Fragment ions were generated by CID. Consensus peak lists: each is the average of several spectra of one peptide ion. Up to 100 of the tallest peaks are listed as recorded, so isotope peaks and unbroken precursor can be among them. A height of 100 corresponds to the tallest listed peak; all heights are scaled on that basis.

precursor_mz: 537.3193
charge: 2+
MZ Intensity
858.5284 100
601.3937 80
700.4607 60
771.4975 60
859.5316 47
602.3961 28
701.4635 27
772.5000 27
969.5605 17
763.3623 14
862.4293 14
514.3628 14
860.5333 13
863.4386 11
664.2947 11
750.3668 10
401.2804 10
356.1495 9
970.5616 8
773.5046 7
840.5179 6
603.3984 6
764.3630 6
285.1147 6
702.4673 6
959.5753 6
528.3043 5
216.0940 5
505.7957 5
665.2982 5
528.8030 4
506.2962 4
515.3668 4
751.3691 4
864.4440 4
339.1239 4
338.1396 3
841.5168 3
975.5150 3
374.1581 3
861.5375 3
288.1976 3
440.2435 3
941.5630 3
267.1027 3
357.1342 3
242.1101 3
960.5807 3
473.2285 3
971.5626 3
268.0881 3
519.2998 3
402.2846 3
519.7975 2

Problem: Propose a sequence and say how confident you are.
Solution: NTSAVSIILR
Posterior probability: 0.99

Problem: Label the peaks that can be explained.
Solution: 216.0940 = b2; 285.1147 = b3-18; 288.1976 = y2; 356.1495 = b4-18; 357.1342 = b4-17; 374.1581 = b4; 401.2804 = y3; 402.2846 = y3 M+1; 473.2285 = b5; 514.3628 = y4; 515.3668 = y4 M+1; 528.3043 = p-18^2; 528.8030 = p-18^2 M+1; 601.3937 = y5; 602.3961 = y5 M+1; 603.3984 = y5 M+2; 700.4607 = y6; 701.4635 = y6 M+1; 702.4673 = y6 M+2; 771.4975 = y7; 772.5000 = y7 M+1; 773.5046 = y7 M+2; 840.5179 = y8-18; 841.5168 = y8-18 M+1; 858.5284 = y8; 859.5316 = y8 M+1; 860.5333 = y8 M+2; 861.5375 = y8 M+3; 941.5630 = y9-18; 959.5753 = y9; 960.5807 = y9 M+1

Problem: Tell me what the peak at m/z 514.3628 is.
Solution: mz=514.3628; ion=y4; description=the last 4 residues (IILR), charge 1+

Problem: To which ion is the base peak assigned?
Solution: m/z 858.5284, ion y8, the last 8 residues (SAVSIILR), charge 1+.